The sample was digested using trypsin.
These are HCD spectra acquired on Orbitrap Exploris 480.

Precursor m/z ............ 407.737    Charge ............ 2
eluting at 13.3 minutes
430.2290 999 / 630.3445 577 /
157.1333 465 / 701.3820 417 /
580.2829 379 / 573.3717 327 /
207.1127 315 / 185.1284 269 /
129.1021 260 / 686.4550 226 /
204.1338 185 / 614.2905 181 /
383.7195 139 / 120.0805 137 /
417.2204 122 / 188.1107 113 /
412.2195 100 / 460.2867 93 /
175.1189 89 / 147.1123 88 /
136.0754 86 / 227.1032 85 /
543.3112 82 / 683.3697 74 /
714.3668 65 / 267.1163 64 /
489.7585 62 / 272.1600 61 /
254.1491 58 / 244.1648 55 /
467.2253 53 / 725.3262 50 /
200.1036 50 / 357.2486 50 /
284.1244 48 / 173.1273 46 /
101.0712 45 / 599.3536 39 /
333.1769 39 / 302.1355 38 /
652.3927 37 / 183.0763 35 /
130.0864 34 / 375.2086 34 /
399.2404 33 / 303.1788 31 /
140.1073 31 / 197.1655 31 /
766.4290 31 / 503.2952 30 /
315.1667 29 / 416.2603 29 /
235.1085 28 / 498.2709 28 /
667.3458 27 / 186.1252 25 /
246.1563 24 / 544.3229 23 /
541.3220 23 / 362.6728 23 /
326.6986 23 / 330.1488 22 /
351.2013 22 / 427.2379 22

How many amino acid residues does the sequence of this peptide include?
A total of 8 residues.

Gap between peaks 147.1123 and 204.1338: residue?
gap=57.0215; residue=glycine (G); residue mass=57.0215

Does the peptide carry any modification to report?
None to report.

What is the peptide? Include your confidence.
{"LASLPEGK": "confident"}

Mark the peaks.
  129.1021 y1-H2O
  130.0864 y1-NH3
  147.1123 y1
  157.1333 a2
  185.1284 b2
  186.1252 y2-H2O
  204.1338 y2
  227.1032 PE internal
  244.1648 a3
  254.1491 b3-H2O
  272.1600 b3
  284.1244 PEG internal
  315.1667 y3-H2O
  333.1769 y3
  412.2195 y4-H2O
  430.2290 y4
  543.3112 y5
  630.3445 y6
  683.3697 y7-H2O
  701.3820 y7

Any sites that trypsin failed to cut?
Missed sites: 0.

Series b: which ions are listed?
b2 and b3.

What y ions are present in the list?
y1, y2, y3, y4, y5, y6 and y7.